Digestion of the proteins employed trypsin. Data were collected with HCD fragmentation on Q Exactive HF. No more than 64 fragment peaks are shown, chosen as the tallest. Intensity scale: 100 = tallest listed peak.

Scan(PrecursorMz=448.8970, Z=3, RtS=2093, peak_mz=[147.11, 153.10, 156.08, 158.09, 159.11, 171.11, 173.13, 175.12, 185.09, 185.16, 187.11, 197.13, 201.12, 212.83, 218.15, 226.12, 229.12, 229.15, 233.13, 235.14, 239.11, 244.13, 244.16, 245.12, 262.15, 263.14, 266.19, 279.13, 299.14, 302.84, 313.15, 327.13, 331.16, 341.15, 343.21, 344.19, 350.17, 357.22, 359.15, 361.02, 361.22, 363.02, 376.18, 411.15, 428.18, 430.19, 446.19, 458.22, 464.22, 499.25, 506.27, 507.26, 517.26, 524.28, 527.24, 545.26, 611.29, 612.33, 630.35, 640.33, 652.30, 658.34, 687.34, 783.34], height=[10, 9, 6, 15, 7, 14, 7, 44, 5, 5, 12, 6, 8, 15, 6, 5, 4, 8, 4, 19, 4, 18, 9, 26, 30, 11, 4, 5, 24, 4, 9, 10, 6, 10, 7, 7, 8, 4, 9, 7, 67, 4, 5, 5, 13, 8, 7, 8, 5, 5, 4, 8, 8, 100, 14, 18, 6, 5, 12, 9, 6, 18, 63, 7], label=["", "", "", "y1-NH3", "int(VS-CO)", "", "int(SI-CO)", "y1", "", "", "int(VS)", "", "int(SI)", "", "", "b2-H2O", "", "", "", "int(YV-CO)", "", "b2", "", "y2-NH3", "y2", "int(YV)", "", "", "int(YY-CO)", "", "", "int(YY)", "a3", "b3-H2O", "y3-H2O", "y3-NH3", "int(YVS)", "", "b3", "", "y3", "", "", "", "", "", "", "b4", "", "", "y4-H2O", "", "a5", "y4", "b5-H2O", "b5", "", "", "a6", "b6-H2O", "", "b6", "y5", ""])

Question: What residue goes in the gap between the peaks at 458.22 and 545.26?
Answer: The spacing of 87.04 matches serine (S), whose residue mass is 87.03.

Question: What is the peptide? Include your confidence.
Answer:
1. KDDVSIYYVSR 99%

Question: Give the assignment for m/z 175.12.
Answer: m/z 175.12 is identified as y1, representing the last residue (R), charge 1+.